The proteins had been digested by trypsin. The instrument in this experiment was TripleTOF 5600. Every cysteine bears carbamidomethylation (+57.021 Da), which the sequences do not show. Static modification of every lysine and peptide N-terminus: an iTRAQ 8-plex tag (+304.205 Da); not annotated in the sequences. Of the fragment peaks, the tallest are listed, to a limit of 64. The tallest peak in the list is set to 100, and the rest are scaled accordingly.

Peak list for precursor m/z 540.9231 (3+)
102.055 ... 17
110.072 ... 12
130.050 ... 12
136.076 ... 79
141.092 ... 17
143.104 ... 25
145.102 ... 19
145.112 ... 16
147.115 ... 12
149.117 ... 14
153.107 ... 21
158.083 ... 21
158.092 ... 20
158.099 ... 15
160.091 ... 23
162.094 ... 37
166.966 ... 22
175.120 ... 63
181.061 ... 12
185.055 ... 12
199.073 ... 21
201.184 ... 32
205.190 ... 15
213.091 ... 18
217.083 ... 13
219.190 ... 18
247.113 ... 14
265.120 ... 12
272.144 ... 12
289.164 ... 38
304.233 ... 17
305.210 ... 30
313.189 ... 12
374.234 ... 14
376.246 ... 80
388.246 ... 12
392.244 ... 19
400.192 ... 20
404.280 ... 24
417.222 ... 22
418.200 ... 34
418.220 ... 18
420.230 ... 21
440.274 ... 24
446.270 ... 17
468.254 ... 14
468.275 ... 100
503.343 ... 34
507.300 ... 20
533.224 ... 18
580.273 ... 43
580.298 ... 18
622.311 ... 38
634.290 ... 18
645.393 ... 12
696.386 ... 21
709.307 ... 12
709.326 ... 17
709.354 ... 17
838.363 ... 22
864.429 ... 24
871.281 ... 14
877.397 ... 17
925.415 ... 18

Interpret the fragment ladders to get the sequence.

Precursor neutral mass is 1619.747 Da (m/z 540.9231, charge state 3+).

Starting from water plus a proton (19.018), the y series reads from the C-terminus:
y1 175.120: +156.102 = R
y2 289.164: +114.044 = N
y3 417.222: +128.058 = Q
y4 580.273: +163.051 = Y
y5 709.326: +129.053 = E
y6 838.363: +129.037 = E
Last y ion to whole peptide (MH+): 782.39 = a gap of unknown composition

Reading the b ions from the N-terminus, with a proton (1.007) as the start:
b1 468.275: +467.268 = Y with the terminal +304.21
b3 696.386: +228.111 = a gap, perhaps D + L/I, or E + V, or M + P

Between the cleavages of b 696.386 and y 838.363, by the precursor mass: 87.01 = S

So far the sequence reads Y[228.111]SEEYQNR, with masses in place of the unread parts.

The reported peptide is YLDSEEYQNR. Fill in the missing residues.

Gap 228.111 -> LD (228.111)
Peptide mass: 1619.773 Da (calculated).

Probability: 90%
Labelled peaks:
Imm-E: 102.055
Imm-Y: 136.076
y1-NH3+: 158.092
y1+: 175.120
y2+: 289.164
y3-NH3+: 400.192
y3+: 417.222
a1+: 440.274
b1+: 468.275
y4+: 580.273
b3+: 696.386
y5+: 709.326
y6+: 838.363
y7+: 925.415